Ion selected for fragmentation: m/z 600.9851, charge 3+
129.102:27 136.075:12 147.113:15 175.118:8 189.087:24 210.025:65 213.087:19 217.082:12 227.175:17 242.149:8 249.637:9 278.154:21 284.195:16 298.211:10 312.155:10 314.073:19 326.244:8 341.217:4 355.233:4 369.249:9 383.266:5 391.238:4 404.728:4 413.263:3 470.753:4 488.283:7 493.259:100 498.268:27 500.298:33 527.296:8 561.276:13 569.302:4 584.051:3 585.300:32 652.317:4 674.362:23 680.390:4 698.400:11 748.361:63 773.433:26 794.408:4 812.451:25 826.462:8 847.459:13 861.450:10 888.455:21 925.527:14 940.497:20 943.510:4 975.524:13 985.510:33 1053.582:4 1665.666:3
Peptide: RVPFPTQNIYSPPER, 0.99
PTMs: none
Molecular formula: C82H125N23O23
Calculated monoisotopic mass: 1799.9319 Da
Explained intensity: 30%
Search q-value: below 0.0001
Species: Caenorhabditis elegans
Neutral mass: 1799.933 Da
Fragment ions: 748.361 y6, 500.298 b4, 585.300 y5, 498.268 y4, 940.497 b8, 136.075 imm(Y), 698.400 b6, 861.450 y7, 249.637 y4^2, 527.296 b9^2, 175.118 y1, 826.462 b7, 404.728 b7-H2O^2, 680.390 b6-H2O, 1053.582 b9, 470.753 b8^2

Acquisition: Taxon: Caenorhabditis elegans. Sample details: material: whole worms; extract: tryptic digest of worm lysate. The digestion used trypsin. Recorded on Q Exactive.